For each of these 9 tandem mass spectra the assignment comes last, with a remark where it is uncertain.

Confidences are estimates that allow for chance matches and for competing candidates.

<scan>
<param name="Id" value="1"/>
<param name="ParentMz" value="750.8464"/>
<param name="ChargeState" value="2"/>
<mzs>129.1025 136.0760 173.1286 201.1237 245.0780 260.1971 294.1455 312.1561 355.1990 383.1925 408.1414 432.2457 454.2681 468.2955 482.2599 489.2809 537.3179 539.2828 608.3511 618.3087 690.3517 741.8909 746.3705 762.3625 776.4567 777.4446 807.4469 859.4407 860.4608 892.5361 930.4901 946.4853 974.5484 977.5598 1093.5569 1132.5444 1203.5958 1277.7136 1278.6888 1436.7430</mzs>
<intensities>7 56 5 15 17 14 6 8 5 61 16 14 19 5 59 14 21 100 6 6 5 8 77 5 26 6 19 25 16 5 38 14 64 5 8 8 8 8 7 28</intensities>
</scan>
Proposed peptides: {"EDYYAIGAADGDIK": 0.99}
Modifications: none
Mass error: +0.2 ppm
Cleavages seen: 8 of 13
Interpreted peaks: [(129.1025, "y1-H2O"), (136.0760, "imm(Y)"), (245.0780, "b2"), (260.1971, "y2"), (408.1414, "b3"), (432.2457, "y4"), (618.3087, "y6"), (746.3705, "y8"), (859.4407, "y9"), (930.4901, "y10"), (1093.5569, "y11")]

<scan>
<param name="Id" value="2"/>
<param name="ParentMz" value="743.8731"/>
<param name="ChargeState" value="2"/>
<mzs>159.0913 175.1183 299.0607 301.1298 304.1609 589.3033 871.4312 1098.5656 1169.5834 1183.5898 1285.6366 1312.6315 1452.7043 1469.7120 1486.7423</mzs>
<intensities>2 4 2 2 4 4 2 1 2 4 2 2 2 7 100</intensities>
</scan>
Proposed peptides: {"WNAQVALDREER": 0.90}
Modifications: none
Mass error: -0.5 ppm
Cleavages seen: 4 of 11
Interpreted peaks: [(159.0913, "imm(W)"), (175.1183, "y1"), (301.1298, "b2"), (304.1609, "y2"), (589.3033, "y4"), (871.4312, "y7-NH3"), (1098.5656, "y9-NH3"), (1169.5834, "y10-NH3"), (1183.5898, "b10"), (1312.6315, "b11"), (1486.7423, "p")]

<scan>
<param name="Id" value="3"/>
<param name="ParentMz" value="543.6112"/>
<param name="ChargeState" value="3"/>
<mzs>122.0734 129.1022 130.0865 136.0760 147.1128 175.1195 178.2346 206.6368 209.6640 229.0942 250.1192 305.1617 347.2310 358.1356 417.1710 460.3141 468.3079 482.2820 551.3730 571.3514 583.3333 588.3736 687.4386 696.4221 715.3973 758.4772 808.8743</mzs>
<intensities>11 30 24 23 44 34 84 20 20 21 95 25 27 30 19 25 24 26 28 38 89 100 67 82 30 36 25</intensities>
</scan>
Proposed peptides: {"NNEPTNSNAVQISIK": 0.99}
Modifications: none
Mass error: -2.9 ppm
Cleavages seen: 8 of 14
Interpreted peaks: [(129.1022, "y1-H2O"), (130.0865, "y1-NH3"), (147.1128, "y1"), (229.0942, "b2"), (347.2310, "y3"), (358.1356, "b3"), (417.1710, "internal TNSN"), (460.3141, "y4"), (571.3514, "y5-NH3"), (588.3736, "y5"), (687.4386, "y6"), (758.4772, "y7")]

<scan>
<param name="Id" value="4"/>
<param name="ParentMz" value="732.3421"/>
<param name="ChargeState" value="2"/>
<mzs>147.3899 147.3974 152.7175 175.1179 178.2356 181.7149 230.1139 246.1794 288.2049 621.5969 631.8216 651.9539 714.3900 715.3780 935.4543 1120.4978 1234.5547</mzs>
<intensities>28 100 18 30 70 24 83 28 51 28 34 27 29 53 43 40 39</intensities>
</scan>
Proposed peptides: {"TQNGGAWDTATDVK": 0.60}
Interpreted peaks: [(230.1139, "b2"), (246.1794, "y2"), (935.4543, "y8"), (1234.5547, "y12")]

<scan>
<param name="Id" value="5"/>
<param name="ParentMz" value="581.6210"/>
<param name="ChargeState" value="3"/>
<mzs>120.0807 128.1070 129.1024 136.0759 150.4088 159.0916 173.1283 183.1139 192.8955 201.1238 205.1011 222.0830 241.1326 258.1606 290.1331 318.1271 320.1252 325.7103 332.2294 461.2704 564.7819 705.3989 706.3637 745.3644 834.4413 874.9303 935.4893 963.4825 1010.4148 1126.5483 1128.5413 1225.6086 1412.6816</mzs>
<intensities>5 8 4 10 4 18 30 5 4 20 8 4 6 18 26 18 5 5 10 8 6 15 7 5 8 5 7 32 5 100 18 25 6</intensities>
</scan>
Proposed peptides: {"VTMWVYEEMIEGKK": 0.99}
Modifications: none
Mass error: -0.4 ppm
Cleavages seen: 8 of 13
Interpreted peaks: [(129.1024, "y1-H2O"), (136.0759, "imm(Y)"), (159.0916, "imm(W)"), (173.1283, "a2"), (183.1139, "b2-H2O"), (201.1238, "b2"), (290.1331, "internal MW-CO"), (318.1271, "internal MW"), (332.2294, "y3"), (461.2704, "y4"), (705.3989, "y6"), (834.4413, "y7"), (963.4825, "y8"), (1126.5483, "y9"), (1225.6086, "y10")]

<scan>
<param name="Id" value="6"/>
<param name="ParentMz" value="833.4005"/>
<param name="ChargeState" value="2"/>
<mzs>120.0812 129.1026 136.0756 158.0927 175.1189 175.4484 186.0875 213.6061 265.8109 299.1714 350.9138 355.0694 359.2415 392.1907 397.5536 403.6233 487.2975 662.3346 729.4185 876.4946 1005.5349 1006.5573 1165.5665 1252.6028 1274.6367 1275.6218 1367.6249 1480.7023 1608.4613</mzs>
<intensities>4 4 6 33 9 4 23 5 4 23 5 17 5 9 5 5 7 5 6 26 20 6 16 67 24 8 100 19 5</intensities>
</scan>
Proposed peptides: {"NALDSC[Carbamidomethyl]EFELQALR": 0.99}
Modifications: carbamidomethylation on C6
Mass error: +2.2 ppm
Cleavages seen: 10 of 13
Interpreted peaks: [(120.0812, "imm(F)"), (158.0927, "a2"), (175.1189, "y1"), (186.0875, "b2"), (299.1714, "b3"), (359.2415, "y3"), (487.2975, "y4"), (729.4185, "y6"), (876.4946, "y7"), (1005.5349, "y8"), (1165.5665, "y9"), (1252.6028, "y10"), (1367.6249, "y11"), (1480.7023, "y12")]

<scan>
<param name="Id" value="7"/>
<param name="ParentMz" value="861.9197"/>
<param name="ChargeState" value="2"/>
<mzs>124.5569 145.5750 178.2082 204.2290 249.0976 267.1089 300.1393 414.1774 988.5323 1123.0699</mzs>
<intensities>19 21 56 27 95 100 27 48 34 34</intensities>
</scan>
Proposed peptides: {"EHFSAYGEIESINVK": 0.60}
Interpreted peaks: [(249.0976, "b2-H2O"), (267.1089, "b2"), (414.1774, "b3"), (988.5323, "y9")]

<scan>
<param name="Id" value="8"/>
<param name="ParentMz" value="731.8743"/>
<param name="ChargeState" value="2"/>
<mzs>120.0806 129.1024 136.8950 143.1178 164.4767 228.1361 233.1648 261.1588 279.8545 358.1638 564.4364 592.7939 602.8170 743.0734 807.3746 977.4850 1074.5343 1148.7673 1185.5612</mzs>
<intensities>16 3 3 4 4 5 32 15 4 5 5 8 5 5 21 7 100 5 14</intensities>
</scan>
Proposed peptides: {"FIQPGISTDEIDK": 0.90}
Modifications: none
Mass error: -0.7 ppm
Cleavages seen: 4 of 12
Interpreted peaks: [(120.0806, "imm(F)"), (129.1024, "y1-H2O"), (233.1648, "a2"), (261.1588, "b2"), (358.1638, "internal DEI"), (592.7939, "y11-H2O++"), (807.3746, "y7"), (977.4850, "y9"), (1074.5343, "y10"), (1185.5612, "y11-NH3")]

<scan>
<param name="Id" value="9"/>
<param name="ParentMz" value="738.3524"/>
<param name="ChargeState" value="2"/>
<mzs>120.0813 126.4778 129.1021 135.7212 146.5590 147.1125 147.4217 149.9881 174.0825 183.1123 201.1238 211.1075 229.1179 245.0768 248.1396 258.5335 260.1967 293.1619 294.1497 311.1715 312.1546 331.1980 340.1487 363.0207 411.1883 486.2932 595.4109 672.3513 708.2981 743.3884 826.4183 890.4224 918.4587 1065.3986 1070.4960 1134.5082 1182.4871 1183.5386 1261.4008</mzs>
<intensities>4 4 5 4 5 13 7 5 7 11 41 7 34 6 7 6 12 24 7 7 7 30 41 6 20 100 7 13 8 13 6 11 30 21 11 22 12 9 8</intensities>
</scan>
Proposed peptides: {"EVLDEM[Oxidation]AADPELK": 0.99}
Modifications: oxidation on M6
Mass error: +2.8 ppm
Cleavages seen: 8 of 12
Interpreted peaks: [(129.1021, "y1-H2O"), (147.1125, "y1"), (201.1238, "a2"), (211.1075, "b2-H2O"), (229.1179, "b2"), (245.0768, "internal DE"), (260.1967, "y2"), (486.2932, "y4"), (672.3513, "y6"), (743.3884, "y7"), (890.4224, "y8"), (1070.4960, "y10-CH4SO"), (1134.5082, "y10")]

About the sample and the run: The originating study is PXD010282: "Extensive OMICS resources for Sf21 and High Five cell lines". The study covers Spodoptera frugiperda and Trichoplusia ni. Digestion of the proteins employed trypsin. The software merged each recognised isotope cluster into one peak at charge 1.